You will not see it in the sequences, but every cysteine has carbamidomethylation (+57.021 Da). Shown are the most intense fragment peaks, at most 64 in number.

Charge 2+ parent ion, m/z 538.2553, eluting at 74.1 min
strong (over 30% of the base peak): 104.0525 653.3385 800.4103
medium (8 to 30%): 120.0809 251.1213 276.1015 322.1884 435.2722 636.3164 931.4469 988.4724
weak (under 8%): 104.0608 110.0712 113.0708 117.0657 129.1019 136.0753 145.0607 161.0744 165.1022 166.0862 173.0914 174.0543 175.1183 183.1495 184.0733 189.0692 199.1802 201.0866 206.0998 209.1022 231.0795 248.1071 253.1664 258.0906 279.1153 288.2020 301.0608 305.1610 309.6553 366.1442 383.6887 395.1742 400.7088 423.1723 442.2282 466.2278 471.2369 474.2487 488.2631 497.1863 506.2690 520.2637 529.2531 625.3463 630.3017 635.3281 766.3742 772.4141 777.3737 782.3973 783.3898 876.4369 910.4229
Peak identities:
Imm-M 104.0525
a2+ 117.0657
Imm-F 120.0809
b2+ 145.0607
int. GM-CO 161.0744
y1+ 166.0862
int. GM 189.0692
a3+ 248.1071
int. MF-CO 251.1213
b3-H2O+ 258.0906
b3+ 276.1015
int. MF 279.1153
y2-NH3+ 305.1610
y2+ 322.1884
int. FW[+31.9898] 366.1442
a4+ 395.1742
y5++ 400.7088
b4+ 423.1723
y3+ 435.2722
y6++ 466.2278
int. W[+31.9898]LR 488.2631
int. MFW[+31.9898] 497.1863
precursor-H2O++ 529.2531
y4-H2O+ 635.3281
y4-NH3+ 636.3164
y4+ 653.3385
y5-NH3+ 783.3898
y5+ 800.4103
b7+ 910.4229
y6+ 931.4469
y7+ 988.4724
Best hit: SGMFW[+31.9898]LRF
Confidence: good
Other candidates: none
Error: +0.3 ppm | Intensity explained: 84% | Bonds covered: 7 of 7 | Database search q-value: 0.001 | Source protein: Cytochrome b-c1 complex subunit 1, mitochondrial (Uqcrc1, Q9CZ13) | Location: 473-480 | Taxon: Mus musculus | Order taken from the database: none

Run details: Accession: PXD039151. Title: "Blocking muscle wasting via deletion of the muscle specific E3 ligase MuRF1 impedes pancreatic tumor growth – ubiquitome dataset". The sample comes from Mus musculus. Experimental condition: material: tibialis anterior muscle (pooled); extract: diGly (K-ε-GG) ubiquitin remnant peptide enrichment. Cleaved with trypsin. Acquired on Orbitrap Fusion Lumos with HCD.